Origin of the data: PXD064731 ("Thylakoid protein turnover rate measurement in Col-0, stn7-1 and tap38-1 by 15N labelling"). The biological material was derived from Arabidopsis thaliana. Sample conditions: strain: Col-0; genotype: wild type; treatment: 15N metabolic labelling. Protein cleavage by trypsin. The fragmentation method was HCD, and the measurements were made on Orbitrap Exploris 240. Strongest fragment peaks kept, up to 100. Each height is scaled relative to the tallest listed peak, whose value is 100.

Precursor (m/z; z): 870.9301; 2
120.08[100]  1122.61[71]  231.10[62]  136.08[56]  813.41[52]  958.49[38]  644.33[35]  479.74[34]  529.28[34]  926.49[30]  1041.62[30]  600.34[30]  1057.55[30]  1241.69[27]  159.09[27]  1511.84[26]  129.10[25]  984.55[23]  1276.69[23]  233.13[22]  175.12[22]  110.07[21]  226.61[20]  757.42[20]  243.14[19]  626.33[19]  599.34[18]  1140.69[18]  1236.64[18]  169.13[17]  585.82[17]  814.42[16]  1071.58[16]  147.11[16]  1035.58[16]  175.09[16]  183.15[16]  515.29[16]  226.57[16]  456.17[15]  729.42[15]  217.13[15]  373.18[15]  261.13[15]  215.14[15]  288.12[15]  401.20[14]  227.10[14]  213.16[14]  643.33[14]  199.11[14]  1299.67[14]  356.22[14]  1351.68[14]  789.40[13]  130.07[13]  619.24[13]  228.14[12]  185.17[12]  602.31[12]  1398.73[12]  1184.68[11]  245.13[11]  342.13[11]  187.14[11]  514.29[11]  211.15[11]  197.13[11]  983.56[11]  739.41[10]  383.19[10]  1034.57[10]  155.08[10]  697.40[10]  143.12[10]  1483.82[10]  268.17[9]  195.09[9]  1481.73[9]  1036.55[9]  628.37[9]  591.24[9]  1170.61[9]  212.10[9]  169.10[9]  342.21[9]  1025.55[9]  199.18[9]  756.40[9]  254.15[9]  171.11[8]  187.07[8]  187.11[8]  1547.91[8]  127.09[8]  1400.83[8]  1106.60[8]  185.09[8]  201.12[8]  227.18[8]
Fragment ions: y1 +R = 175.12; y5 = 756.40; y6 +G = 813.41; y7 +L = 926.49; y8 +V = 1025.55; y9 +P = 1122.61; y10 +N = 1236.64; y11 +D = 1351.68; y13++ +PE = 789.40; b2 +YP = 261.13; b5 +EDN = 619.24; a2 = 233.13; a5 = 591.24; PED internal = 342.13; PEDN internal = 456.17; imm(F) = 120.08; imm(Y) = 136.08; imm(W) = 159.09
Suggested sequence: YPEDNPVLGFFTWR - 99%
Modifications: none | Theoretical neutral mass: 1739.8308 Da | Matched intensity: 28% | Cleavages seen: 10 of 13 | Precursor neutral mass: 1739.846 Da